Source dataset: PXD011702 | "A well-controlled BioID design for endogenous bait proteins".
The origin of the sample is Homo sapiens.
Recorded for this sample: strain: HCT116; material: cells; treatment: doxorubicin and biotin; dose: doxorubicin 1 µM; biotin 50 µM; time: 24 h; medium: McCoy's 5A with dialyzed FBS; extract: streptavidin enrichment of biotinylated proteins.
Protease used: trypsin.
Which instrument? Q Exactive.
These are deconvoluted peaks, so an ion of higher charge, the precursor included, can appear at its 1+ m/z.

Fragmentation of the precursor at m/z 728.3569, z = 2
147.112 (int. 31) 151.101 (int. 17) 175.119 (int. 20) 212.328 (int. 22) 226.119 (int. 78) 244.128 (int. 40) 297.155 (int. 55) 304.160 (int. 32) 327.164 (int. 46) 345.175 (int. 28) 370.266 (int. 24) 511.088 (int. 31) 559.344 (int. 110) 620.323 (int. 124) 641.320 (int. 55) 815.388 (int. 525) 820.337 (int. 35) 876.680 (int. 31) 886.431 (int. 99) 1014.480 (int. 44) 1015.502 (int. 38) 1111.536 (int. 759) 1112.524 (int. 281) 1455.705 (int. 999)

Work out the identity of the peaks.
{"y(1)": 175.119, "PGA internal": 226.119, "DK internal": 244.128, "PGAA internal": 297.155, "y(2)": 304.160, "b(3)-18": 327.164, "b(3)": 345.175, "y(12)^2": 620.323, "b(7)": 641.320, "y(7)": 815.388, "y(8)": 886.431, "y(10)": 1014.480, "y(11)": 1111.536, "precursor": 1455.705}

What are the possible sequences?
TDKPGAAPPSTEER (high)

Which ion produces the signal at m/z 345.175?
Ion: b(3). m/z: 345.175. Corresponds to the first 3 residues (TDK), charge 1+.

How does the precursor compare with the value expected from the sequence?
The error is -0.6 ppm, given a calculated m/z of 728.3573.

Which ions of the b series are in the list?
b3 and b7.